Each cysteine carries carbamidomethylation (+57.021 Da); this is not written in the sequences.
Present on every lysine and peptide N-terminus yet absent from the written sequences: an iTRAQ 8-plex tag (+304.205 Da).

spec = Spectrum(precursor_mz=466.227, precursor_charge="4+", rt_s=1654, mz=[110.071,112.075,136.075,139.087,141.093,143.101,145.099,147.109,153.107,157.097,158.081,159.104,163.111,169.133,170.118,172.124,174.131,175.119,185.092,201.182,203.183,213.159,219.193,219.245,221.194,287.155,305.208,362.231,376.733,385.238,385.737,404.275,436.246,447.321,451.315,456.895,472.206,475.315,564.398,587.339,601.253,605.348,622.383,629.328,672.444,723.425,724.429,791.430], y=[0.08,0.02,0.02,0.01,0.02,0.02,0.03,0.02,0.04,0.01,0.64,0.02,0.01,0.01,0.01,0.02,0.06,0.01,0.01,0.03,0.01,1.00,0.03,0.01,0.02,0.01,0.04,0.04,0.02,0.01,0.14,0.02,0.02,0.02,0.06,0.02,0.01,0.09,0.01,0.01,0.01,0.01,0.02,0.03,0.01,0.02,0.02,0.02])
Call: MHAIGFYHEHCR - 35%
Precursor neutral mass: 1860.879 Da
Explained peaks: 110.071 = imm(H); 436.246 = b1; 136.075 = imm(Y); 287.155 = b2++; 175.119 = y1; 472.206 = y3; 601.253 = y4

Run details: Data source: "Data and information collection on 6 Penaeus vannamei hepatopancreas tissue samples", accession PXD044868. This sample is of Penaeus vannamei origin. Conditions of this sample: material: hepatopancreas; treatment: white spot syndrome virus infection; time: 12 h post infection. Protease for the digest: trypsin. Instrument | Q Exactive HF.